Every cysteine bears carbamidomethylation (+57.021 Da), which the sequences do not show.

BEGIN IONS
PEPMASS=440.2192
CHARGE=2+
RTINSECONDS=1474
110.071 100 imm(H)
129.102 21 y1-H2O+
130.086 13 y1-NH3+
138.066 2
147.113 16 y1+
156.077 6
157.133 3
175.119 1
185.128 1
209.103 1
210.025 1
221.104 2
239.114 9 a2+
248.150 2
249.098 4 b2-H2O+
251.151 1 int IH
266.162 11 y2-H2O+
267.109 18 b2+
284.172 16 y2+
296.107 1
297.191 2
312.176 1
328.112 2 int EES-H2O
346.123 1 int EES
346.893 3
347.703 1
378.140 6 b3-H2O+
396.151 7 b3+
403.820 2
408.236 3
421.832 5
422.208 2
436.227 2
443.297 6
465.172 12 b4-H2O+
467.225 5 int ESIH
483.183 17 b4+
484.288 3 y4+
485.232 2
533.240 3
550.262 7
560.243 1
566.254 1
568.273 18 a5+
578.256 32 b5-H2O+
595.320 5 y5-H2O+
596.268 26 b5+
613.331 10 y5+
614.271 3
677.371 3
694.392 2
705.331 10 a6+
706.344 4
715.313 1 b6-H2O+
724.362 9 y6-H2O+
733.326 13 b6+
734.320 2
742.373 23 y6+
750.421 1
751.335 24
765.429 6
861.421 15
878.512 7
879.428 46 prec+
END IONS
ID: HEESIHK (secure)
Measured neutral mass: 878.424 Da

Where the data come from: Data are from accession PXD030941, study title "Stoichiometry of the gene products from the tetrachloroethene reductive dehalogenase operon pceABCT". Sonication lysis, ultracentrifugation into soluble and membrane fractions, RapiGest, reduction/alkylation, Trypsin/LysC digestion, C18 stage tip; nanoLC C18 150 min gradient on Orbitrap Exploris 480, DDA top10 HCD. Proteins were proteolysed with trypsin. Instrument for these spectra: Orbitrap Exploris 480.